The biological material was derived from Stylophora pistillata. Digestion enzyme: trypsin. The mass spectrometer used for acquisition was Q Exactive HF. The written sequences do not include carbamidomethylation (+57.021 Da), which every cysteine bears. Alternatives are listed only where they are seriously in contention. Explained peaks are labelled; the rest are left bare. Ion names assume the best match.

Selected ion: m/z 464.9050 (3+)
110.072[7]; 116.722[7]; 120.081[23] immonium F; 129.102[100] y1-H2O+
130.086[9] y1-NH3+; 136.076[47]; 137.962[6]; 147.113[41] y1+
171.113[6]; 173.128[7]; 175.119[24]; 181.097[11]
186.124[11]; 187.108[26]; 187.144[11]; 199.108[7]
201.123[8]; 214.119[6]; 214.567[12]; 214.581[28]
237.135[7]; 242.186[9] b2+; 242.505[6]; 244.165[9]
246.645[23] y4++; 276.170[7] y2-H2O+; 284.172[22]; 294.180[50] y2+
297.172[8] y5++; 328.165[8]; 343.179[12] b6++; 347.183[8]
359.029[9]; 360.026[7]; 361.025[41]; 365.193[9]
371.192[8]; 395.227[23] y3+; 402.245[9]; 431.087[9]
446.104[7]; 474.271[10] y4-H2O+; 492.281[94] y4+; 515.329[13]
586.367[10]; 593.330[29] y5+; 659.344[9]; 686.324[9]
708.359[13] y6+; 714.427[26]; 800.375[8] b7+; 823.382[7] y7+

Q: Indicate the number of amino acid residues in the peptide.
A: 12 residues long.

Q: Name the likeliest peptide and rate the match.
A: LKDVNDDTPTFK, probability 99%

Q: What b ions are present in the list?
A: b2, b6 and b7.

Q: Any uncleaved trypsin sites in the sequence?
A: The enzyme failed to cut after K2, giving a count of 1.

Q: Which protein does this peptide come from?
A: Protocadherin fat-like protein (M1SUQ8), residues 1088 to 1099; number of other genes with the same peptide: 1.